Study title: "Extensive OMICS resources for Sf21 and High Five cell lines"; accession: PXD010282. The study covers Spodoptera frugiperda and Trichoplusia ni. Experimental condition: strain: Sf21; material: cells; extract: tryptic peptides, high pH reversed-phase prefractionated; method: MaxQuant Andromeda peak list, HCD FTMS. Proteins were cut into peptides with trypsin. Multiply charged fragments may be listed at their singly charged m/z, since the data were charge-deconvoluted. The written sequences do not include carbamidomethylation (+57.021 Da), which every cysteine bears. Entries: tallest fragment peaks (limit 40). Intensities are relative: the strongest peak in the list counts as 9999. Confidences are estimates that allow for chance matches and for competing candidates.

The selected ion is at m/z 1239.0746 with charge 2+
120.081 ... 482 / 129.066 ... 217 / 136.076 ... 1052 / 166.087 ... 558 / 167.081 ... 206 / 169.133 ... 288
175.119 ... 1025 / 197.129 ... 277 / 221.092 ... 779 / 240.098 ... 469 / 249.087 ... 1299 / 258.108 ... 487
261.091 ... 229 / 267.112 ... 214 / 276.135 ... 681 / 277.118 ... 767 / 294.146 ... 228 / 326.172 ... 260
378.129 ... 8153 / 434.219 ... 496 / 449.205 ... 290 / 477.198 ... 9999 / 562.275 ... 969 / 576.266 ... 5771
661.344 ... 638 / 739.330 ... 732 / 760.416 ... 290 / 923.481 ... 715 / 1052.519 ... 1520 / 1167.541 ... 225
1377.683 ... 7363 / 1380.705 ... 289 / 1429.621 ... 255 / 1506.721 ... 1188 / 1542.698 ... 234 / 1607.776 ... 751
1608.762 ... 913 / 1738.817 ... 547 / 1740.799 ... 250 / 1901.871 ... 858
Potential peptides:
- [Formyl]-GYEVVYMTEPIDEYVVQQMR	0.90
Calculated mass: 2476.1290 Da
Precursor error: +2.3 ppm
Share of listed intensity explained: 86%
Bonds covered: 16 of 19
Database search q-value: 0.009
What each peak is:
m/z 175.119: y1
m/z 434.219: y3
m/z 562.275: y4
m/z 661.344: y5
m/z 760.416: y6
m/z 923.481: y7
m/z 1052.519: y8
m/z 1167.541: y9
m/z 1377.683: y11
m/z 1506.721: y12
m/z 1607.776: y13
m/z 1738.817: y14
m/z 1901.871: y15
m/z 249.087: b2
m/z 378.129: b3
m/z 477.198: b4
m/z 576.266: b5
m/z 739.330: b6
m/z 221.092: a2
m/z 449.205: a4
m/z 326.172: int(PID)
m/z 136.076: imm. Y